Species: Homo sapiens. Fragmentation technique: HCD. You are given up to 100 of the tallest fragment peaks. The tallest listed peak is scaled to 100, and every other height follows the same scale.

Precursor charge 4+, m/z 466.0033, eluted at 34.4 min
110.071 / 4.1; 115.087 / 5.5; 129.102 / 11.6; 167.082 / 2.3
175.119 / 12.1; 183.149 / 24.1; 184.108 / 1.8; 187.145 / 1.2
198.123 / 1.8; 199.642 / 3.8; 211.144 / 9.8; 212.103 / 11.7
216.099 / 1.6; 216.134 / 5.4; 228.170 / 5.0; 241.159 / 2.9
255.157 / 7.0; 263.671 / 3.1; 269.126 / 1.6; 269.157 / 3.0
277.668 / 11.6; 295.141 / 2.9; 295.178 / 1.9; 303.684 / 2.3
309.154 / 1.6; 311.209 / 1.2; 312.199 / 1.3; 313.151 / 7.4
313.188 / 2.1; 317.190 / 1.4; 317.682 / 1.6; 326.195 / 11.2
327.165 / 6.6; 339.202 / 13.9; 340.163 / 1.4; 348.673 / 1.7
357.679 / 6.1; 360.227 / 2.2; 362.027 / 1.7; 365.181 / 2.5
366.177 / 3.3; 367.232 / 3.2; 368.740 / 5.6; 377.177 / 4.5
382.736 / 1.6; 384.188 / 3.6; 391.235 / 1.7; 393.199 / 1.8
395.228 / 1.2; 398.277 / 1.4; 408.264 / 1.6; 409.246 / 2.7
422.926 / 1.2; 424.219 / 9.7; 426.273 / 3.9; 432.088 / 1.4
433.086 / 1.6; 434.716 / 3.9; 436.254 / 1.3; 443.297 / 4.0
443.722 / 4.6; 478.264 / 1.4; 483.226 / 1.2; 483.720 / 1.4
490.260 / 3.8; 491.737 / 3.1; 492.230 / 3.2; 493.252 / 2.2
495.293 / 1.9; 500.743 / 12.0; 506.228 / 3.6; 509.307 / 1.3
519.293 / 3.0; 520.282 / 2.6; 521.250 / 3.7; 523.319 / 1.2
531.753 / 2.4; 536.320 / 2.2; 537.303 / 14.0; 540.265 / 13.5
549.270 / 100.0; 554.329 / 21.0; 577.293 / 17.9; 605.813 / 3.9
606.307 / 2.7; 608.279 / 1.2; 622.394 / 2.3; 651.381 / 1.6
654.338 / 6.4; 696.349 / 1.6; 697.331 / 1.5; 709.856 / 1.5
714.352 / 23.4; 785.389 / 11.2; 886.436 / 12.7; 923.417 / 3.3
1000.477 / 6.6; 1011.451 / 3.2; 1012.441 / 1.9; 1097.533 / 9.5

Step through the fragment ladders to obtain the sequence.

The precursor appears at m/z 466.0033 with charge 4+; its neutral mass is 1859.984 Da.

The y series is read from the C-terminus and starts from water plus a proton (19.018):
y1 175.119: +156.101 = R
y3 377.177: +202.058 = a gap that could be A + M, or D + S
y4 490.260: +113.083 = L/I
y5 577.293: +87.033 = S
y6 714.352: +137.059 = H
y7 785.389: +71.037 = A
y8 886.436: +101.047 = T
y9 1000.477: +114.041 = N
y10 1097.533: +97.056 = P
Last y -> MH+ (whole peptide): 763.46 = an unread stretch

For the b series, read from the N-terminus and start from a proton (1.007):
b2 216.134: +215.127 = a gap that could be K + S
b3 313.188: +97.054 = P
b4 426.273: +113.085 = L/I
b5 554.329: +128.056 = Q
b6 651.381: +97.052 = P

Across the two ladders, b 651.381 to the complement of y 1097.533: 113.08 = L/I

Combined: <215.127>PLQPLPNTAHSL<202.058>R. These steps give only the mass of each gap. L stands for leucine or isoleucine, which have the same mass.

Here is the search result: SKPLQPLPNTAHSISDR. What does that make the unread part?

SK weighs 215.127, for the gap of 215.127.
SD weighs 202.059, for the gap of 202.058.
Whole peptide: calculated 1859.985 Da, measured 1859.984.

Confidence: confident, 99%
Peak annotations:
110.071,H immonium
175.119,y1
183.149,internal PL-CO
184.108,internal PN-CO
198.123,b2-H2O
211.144,internal PL
212.103,internal PN
216.099,internal NT
216.134,b2
269.157,b5-NH3++
277.668,b5++
295.141,internal PNT-H2O
295.178,b3-H2O
313.151,internal PNT
313.188,b3
317.190,b6-H2O++
317.682,b6-NH3++
326.195,b6++
339.202,internal PLQ
348.673,y6-H2O++
357.679,y6++
377.177,y3
382.736,b7++
384.188,internal PNTA
393.199,y7++
398.277,a4
408.264,b4-H2O
409.246,b4-NH3
426.273,b4
434.716,y8-H2O++
436.254,internal PLQP
443.722,y8++
490.260,y4
491.737,y9-H2O++
492.230,y9-NH3++
500.743,y9++
521.250,internal PNTAH
536.320,b5-H2O
537.303,b5-NH3
540.265,y10-H2O++
549.270,y10++
554.329,b5
577.293,y5
605.813,y11++
608.279,internal PNTAHS
651.381,b6
654.338,y12++
697.331,y6-NH3
709.856,y13-NH3++
714.352,y6
785.389,y7
886.436,y8
1000.477,y9
1097.533,y10